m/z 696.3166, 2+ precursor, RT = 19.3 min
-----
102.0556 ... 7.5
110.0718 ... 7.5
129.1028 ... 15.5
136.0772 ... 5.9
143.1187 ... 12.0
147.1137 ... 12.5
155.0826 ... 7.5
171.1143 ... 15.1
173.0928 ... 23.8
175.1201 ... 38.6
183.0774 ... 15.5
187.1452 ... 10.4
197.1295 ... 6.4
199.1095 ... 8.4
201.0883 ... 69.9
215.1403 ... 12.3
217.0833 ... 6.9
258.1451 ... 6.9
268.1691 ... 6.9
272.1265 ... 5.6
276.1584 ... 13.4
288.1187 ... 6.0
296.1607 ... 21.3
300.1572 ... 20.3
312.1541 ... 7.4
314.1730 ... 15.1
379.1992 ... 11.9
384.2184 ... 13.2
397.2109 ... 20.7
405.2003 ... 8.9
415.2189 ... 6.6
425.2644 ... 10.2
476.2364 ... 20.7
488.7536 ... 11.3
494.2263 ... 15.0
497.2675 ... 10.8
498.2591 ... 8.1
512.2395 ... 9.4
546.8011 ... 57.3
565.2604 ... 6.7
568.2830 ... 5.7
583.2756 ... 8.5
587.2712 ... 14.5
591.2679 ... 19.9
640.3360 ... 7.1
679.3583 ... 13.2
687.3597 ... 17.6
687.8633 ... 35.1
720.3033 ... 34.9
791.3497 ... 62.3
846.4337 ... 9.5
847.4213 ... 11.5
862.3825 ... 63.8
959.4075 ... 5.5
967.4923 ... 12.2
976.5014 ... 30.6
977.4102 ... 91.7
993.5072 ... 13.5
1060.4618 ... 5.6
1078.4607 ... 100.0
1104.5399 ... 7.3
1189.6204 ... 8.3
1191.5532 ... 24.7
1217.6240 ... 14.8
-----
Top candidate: EALTDAAEDAEEK (confidence 99%)
Modified residues: none; Monoisotopic mass: 1390.6100 Da; Error: +6.2 ppm; Bonds covered: 11 of 12; Observed mass: 1390.619 Da; Residues whose order the peaks leave open: E1-A2
Peak annotations: 102.06 [a(1)+], 129.10 [y(1)-H2O+], 147.11 [y(1)+], 173.09 [a(2)+], 183.08 [b(2)-H2O+], 187.15 [int LT-CO], 197.13 [int LT-H2O], 201.09 [b(2)+], 215.14 [int LT], 217.08 [int TD], 258.15 [y(2)-H2O+], 272.13 [int AAE], 276.16 [y(2)+], 288.12 [int TDA], 296.16 [b(3)-H2O+], 314.17 [b(3)+], 397.21 [b(4)-H2O+], 405.20 [y(3)+], 415.22 [b(4)+], 476.24 [y(4)+], 512.24 [b(5)-H2O+], 583.28 [b(6)-H2O+], 587.27 [y(11)-H2O++], 591.27 [y(5)+], 720.30 [y(6)+], 791.35 [y(7)+], 862.38 [y(8)+], 959.41 [y(9)-H2O+], 977.41 [y(9)+], 1060.46 [y(10)-H2O+], 1078.46 [y(10)+], 1191.55 [y(11)+]

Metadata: Experimental condition: material: cells; genotype: wild type; treatment: electron donor: methanol; dose: 20 mM; medium: sulfate basal medium with cobalt and vitamin B12; time: mid-exponential phase. Peptides were generated by digestion with trypsin. The measurements used Orbitrap Exploris 480 as the mass spectrometer and HCD for fragmentation.